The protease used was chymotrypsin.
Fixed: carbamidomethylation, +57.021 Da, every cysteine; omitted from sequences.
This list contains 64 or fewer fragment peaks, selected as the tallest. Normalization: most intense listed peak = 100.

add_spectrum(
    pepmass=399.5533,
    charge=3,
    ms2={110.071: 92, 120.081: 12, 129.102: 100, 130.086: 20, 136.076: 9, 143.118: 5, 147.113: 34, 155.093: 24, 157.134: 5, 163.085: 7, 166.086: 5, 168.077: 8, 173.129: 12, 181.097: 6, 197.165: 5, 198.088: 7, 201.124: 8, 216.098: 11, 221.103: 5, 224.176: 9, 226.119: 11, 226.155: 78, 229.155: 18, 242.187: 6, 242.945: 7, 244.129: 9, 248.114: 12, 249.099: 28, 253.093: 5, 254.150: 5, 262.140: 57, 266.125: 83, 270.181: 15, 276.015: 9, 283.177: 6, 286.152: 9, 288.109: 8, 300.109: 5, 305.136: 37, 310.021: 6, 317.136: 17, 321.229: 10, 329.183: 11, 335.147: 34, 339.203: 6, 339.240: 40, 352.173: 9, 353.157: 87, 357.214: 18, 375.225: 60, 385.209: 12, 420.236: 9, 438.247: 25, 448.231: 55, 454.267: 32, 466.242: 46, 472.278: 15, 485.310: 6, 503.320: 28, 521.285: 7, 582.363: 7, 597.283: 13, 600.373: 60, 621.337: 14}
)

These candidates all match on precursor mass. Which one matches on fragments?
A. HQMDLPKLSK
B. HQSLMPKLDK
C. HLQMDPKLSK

HQSLMPKLDK, choice B. Ion types: b and y; matched: 2 for A, 9 for B and 1 for C.

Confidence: 99%
Fragment matches:
129.102 y1-18
110.071 imm. H
353.157 b3
266.125 b2
226.155 int(PK)
600.373 y5
375.225 y3
262.140 y2
448.231 b4-18
466.242 b4
339.240 int(PKL)
335.147 b3-18
147.113 y1
454.267 int(PKLD)
249.099 b2-17
503.320 y4
438.247 a4
130.086 y1-17
357.214 y3-18
597.283 b5
173.129 int(SL-28)
248.114 b2-18
329.183 int(QSL)
216.098 int(QS)
244.129 y2-18
168.077 b3-18(2+)
201.124 int(SL)
582.363 y5-18
198.088 int(QS-18)
242.187 int(KL)
485.310 y4-18